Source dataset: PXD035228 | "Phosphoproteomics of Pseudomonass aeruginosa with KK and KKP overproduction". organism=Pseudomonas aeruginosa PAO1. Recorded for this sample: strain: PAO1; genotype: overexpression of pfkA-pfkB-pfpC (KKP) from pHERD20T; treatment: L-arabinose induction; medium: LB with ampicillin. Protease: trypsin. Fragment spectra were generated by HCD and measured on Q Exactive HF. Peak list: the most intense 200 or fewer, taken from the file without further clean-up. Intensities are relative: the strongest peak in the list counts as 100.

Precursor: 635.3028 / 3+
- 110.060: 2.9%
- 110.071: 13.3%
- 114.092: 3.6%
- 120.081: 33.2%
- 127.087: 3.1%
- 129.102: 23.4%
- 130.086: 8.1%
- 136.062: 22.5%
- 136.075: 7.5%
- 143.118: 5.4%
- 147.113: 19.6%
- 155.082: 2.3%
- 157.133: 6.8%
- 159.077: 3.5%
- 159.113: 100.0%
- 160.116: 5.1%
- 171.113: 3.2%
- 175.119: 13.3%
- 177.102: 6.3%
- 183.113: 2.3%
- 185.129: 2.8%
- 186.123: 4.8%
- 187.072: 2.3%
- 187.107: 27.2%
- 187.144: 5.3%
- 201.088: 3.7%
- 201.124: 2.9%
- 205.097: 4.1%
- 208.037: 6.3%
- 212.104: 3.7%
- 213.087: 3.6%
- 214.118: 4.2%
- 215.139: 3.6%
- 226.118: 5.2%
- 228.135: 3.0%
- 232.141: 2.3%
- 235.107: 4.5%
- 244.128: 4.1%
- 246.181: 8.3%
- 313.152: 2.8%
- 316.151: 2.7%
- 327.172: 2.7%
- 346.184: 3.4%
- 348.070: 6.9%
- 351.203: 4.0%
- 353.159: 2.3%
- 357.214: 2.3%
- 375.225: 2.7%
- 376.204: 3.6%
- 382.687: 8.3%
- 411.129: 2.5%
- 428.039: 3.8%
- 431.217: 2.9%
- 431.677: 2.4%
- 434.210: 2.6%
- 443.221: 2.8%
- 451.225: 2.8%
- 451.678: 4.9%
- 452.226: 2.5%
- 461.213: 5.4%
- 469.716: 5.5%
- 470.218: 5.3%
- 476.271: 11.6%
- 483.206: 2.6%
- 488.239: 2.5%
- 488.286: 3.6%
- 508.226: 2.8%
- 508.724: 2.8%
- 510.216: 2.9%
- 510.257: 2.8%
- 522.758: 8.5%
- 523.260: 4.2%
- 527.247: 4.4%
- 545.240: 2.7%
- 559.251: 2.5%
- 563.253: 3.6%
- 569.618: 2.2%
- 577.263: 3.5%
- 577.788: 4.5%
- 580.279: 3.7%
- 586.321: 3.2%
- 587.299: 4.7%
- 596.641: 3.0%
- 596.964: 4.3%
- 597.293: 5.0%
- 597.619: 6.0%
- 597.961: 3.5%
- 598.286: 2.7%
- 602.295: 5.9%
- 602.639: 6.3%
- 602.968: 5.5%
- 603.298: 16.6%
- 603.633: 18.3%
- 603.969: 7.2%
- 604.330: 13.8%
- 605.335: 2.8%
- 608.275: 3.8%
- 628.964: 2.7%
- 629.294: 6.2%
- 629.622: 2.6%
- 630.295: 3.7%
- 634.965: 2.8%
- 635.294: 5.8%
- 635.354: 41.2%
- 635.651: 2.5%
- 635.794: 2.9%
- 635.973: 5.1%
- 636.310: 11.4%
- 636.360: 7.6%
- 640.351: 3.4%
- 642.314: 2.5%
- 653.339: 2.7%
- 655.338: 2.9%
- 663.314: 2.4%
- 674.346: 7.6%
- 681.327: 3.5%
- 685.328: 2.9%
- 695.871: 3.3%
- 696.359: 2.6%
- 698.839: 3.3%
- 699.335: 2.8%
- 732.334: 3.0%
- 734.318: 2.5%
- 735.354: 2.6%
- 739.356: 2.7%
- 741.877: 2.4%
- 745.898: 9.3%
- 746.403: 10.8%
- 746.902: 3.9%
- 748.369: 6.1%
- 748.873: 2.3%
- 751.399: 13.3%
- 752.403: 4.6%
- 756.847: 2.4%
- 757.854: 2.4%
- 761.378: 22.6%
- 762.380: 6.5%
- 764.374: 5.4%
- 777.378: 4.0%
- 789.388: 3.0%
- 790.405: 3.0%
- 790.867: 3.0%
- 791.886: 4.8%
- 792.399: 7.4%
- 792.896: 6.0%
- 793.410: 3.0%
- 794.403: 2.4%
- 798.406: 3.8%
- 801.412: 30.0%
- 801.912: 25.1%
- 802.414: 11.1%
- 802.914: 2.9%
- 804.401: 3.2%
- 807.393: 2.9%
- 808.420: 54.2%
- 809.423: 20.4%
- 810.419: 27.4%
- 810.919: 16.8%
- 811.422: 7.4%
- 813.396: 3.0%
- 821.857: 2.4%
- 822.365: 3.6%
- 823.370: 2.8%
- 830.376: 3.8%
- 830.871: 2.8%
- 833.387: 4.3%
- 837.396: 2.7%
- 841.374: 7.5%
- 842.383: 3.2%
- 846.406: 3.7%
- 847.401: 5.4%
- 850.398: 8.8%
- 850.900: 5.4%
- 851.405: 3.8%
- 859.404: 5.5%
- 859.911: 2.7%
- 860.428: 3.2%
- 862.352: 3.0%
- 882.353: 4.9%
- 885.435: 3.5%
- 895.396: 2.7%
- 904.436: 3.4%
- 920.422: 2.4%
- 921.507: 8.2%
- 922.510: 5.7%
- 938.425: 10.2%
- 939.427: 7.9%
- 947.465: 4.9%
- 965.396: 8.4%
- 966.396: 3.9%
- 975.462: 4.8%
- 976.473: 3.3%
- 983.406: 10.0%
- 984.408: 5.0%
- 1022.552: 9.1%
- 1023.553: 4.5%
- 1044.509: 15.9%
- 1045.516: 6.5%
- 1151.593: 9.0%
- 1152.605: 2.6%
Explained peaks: 120.081 F immonium, 129.102 y1-H2O, 130.086 y1-NH3, 143.118 internal LG-CO, 147.113 y1, 159.113 a2, 160.116 a2 13C, 171.113 internal LG, 177.102 internal GF-CO, 187.107 b2, 187.144 internal TL-CO, 205.097 internal GF, 215.139 internal TL, 246.181 y2, 316.151 b3, 357.214 y3-H2O, 375.225 y3, 376.204 y6(2+), 443.221 b8-H3PO4(2+), 476.271 y4, 483.206 b8-H2O(2+), 527.247 b5-H3PO4, 577.263 b10(2+), 586.321 y5-H2O, 587.299 y5-NH3, 604.330 y5, 605.335 y5 13C, 640.351 y11(2+), 655.338 b6-H3PO4, 745.898 y13-H3PO4(2+), 746.403 y13-H3PO4(2+) 13C, 746.902 y13-H3PO4(2+) 13C2, 751.399 y6, 752.403 y6 13C, 790.405 y7-H2O, 808.420 y7, 809.423 y7 13C, 810.419 y14-H3PO4(2+), 810.919 y14-H3PO4(2+) 13C, 811.422 y14-H3PO4(2+) 13C2, 850.398 y14-H2O(2+), 850.900 y14-H2O(2+) 13C, 851.405 y14-H2O(2+) 13C2, 859.404 y14(2+), 859.911 y14(2+) 13C, 882.353 b7, 885.435 b8-H3PO4, 921.507 y8, 922.510 y8 13C, 965.396 b8-H2O, 966.396 b8-H2O 13C, 983.406 b8, 984.408 b8 13C, 1022.552 y9, 1023.553 y9 13C, 1151.593 y10, 1152.605 y10 13C
Possible sequences:
#1 SVET[Phospho]QKETLGFQTEVK | high, 99%
Modified residues: phosphorylation on T4
Theoretical neutral mass: 1902.8976 Da
Mass error: -5.8 ppm
Bonds covered: 13 of 15
Source protein: Chaperone protein HtpG (htpG, Q9I3C5)
Residues: 2-17